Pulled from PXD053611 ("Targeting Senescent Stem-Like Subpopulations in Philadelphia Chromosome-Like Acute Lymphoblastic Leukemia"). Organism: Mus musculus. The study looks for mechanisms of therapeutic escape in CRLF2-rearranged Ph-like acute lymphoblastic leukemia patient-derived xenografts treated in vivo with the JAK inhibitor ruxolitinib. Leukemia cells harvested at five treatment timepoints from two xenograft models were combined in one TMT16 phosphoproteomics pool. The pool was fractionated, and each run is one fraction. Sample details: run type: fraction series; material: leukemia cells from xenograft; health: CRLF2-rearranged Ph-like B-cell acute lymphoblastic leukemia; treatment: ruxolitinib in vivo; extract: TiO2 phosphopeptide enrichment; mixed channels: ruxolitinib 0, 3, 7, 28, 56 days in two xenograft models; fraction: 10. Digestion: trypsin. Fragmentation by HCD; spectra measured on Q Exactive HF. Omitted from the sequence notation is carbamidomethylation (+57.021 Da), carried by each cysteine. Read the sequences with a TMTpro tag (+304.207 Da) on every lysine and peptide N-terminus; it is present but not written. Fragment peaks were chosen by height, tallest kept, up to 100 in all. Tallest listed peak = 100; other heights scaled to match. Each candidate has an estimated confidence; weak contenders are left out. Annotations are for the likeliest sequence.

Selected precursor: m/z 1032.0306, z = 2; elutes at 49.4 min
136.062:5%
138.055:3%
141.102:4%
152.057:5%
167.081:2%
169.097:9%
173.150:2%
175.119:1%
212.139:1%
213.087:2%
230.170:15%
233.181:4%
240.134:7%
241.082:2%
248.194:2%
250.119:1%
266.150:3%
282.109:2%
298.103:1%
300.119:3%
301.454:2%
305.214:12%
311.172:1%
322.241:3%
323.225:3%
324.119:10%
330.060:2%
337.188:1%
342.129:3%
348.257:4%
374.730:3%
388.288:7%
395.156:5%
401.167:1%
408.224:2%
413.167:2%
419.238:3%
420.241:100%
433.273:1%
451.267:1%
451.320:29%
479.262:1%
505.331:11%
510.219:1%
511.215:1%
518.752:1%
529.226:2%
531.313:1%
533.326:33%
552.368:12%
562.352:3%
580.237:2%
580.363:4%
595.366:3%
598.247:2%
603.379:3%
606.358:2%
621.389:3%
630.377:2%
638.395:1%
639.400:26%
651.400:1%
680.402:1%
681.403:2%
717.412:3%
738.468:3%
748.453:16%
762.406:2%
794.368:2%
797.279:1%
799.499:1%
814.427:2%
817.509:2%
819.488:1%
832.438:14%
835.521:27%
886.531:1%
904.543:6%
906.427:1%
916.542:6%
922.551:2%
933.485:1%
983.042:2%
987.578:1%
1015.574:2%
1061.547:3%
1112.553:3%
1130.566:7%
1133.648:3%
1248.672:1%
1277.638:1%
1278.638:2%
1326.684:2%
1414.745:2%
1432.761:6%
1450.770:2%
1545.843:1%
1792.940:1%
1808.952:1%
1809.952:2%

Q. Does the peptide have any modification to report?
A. Yes, list phosphorylation on S8.

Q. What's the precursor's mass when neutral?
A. Neutral mass: 2062.047 Da; formula: (m/z − 1.00728) × 2.

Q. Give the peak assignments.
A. 451.320 [y1], 552.368 [y2], 639.400 [y3], 738.468 [y4], 835.521 [y5], 420.241 [b1], 533.326 [b2], 630.377 [b3], 717.412 [b4], 832.438 [b5], 933.485 [b6], 1061.547 [b7], 621.389 [y3-H2O], 817.509 [y5-H2O], 904.543 [y6-H3PO4], 1133.648 [y8-H3PO4], 1248.672 [y9-H3PO4], 1432.761 [y11-H3PO4], 1545.843 [y12-H3PO4], 814.427 [b5-H2O], 1326.684 [b10-H3PO4], 505.331 [a2], 983.042 [p-H3PO4++], 282.109 [int PSD-H2O], 300.119 [int PSD], 401.167 [int PSDT], 529.226 [int PSDTQ], 305.214 [intact tag]

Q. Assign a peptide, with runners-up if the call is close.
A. DIPSDTQS[+79.9663]PVSTK
Conf.: fairly confident

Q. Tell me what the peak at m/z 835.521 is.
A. The peak at m/z 835.521 is assigned to y5, which represents the last 5 residues (PVSTK), charge 1+.